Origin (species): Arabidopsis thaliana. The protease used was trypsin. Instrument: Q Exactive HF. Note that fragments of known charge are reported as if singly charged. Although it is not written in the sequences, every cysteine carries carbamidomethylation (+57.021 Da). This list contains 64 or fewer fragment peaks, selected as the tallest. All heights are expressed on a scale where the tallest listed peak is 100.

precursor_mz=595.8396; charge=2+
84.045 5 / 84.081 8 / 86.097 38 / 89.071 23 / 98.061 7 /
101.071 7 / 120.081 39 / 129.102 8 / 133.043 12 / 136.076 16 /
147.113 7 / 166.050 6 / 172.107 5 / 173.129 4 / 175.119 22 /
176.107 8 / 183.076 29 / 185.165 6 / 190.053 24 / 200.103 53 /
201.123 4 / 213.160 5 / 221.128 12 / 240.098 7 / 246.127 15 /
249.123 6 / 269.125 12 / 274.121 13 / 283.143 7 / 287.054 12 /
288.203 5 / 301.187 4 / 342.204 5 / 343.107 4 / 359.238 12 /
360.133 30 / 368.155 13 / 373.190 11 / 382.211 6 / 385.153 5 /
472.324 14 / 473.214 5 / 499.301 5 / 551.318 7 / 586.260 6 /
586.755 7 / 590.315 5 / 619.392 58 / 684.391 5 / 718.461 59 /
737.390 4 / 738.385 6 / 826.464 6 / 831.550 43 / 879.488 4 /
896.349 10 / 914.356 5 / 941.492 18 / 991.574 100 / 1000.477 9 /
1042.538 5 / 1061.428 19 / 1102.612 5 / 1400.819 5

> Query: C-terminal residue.
It is arginine (R).

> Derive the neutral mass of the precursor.
1189.665 Da, which is the difference m/z − 1.00728 multiplied by 2.

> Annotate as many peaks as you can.
  175.119 y1+
  288.203 y2+
  359.238 y3+
  472.324 y4+
  619.392 y5+
  718.461 y6+
  831.550 y7+
  991.574 y8+
  200.103 b2+
  360.133 b3+
  473.214 b4+
  1102.612 y9-NH3+
  183.076 b2-NH3+
  343.107 b3-NH3+
  172.107 a2+
  185.165 int(LV-CO)
  213.160 int(LV)
  246.127 int(CL-CO)
  274.121 int(CL)
  373.190 int(CLV)
  84.045 Imm-Q-NH3
  86.097 Imm-L/I
  101.071 Imm-Q
  120.081 Imm-F
  133.043 Imm-C(cam)

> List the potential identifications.
AQCLVFLALR
Confidence: confident, 99%
Not ruled out: none

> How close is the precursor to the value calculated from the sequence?
The m/z should be 595.8394 in theory, so the error is +0.4 ppm.

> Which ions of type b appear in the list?
b2, b3 and b4.

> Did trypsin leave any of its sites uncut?
No site was missed.